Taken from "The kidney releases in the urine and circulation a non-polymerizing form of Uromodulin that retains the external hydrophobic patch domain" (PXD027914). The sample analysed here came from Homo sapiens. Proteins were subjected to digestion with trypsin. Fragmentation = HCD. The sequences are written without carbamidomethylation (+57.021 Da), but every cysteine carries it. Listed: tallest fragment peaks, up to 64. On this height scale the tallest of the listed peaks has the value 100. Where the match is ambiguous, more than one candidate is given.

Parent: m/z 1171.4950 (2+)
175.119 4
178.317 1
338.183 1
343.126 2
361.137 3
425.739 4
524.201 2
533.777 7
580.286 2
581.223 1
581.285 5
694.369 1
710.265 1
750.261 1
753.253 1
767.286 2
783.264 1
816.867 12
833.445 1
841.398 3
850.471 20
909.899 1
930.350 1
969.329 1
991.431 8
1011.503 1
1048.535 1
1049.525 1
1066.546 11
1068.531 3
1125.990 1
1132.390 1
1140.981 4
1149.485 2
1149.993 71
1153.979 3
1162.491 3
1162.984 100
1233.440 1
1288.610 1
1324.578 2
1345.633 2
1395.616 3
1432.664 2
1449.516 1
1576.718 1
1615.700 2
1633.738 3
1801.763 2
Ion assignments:
m/z 175.119: y1
m/z 338.183: y2
m/z 581.285: y4
m/z 850.471: y6
m/z 1066.546: y8
m/z 816.867: y13++
m/z 909.899: y15++
m/z 991.431: y16++
m/z 361.137: b3
m/z 524.201: b4
m/z 581.223: b5
m/z 710.265: b6
m/z 767.286: b7
m/z 930.350: b8
m/z 833.445: y6-NH3
m/z 1048.535: y8-H2O
m/z 1049.525: y8-NH3
m/z 1324.578: y10-NH3
m/z 1395.616: y11-NH3
m/z 1615.700: y13-NH3
m/z 1801.763: y15-NH3
m/z 343.126: b3-H2O
m/z 1162.491: precursor-H2O++
m/z 1162.984: precursor-NH3++
Leading candidate: (carb)-STEYGEGYACDTDLRGWYR (confidence 85%)
Mass error: +2.1 ppm
Explained intensity: 61%
Protein match: Uromodulin (UMOD, P07911)
Location: 186-204
Species: Homo sapiens